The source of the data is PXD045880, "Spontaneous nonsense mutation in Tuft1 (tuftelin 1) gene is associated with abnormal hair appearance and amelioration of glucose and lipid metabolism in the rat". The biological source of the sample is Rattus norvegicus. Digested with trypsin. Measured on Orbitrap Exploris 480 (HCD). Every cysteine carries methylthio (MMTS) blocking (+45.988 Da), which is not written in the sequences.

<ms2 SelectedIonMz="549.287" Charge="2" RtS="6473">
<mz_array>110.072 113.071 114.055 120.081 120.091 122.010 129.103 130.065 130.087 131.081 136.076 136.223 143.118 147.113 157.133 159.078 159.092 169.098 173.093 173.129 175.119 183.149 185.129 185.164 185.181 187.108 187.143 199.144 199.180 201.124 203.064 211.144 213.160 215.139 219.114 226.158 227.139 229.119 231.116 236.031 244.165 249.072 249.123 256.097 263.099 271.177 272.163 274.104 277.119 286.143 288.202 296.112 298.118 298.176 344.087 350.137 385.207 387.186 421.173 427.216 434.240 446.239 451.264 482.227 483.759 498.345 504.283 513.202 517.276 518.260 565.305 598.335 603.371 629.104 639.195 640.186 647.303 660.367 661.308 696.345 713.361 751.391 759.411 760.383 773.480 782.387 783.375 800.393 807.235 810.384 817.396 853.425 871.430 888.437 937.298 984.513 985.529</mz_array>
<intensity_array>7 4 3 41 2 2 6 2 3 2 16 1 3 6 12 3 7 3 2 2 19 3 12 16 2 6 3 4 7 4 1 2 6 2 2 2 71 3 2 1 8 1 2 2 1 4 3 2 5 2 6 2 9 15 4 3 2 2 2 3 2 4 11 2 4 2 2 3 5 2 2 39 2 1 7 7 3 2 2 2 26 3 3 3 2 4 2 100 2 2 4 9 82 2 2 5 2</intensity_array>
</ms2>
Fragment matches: 175.119 = y1, 288.202 = y2, 451.264 = y3, 598.335 = y4, 713.361 = y5, 800.393 = y6, 871.430 = y7, 984.513 = y8, 114.055 = b1, 227.139 = b2, 298.176 = b3, 385.207 = b4, 647.303 = b6, 271.177 = y2-NH3, 434.240 = y3-NH3, 782.387 = y6-H2O, 853.425 = y7-H2O, 427.216 = y7-H2O^2+, 483.759 = y8-H2O^2+, 482.227 = b5-H2O, 199.144 = a2, 131.081 = int. AS-CO, 157.133 = int. LA-CO, 159.078 = int. AS, 185.129 = int. LA, 203.064 = int. SD, 272.163 = int. LAS, 274.104 = int. ASD, 350.137 = int. SDF, 387.186 = int. LASD, 421.173 = int. ASDF, 120.081 = F immonium, 136.076 = Y immonium
Peptide: [Acetyl]-ALASDFYLR (confidence 0.99)
PTMs: acetylation on the N-terminus
Formula: C51H76N12O15
Matched intensity: 71%
Source protein: RCG29738, isoform CRA_b (Magohb, A6IM92)
Protein positions: 2-10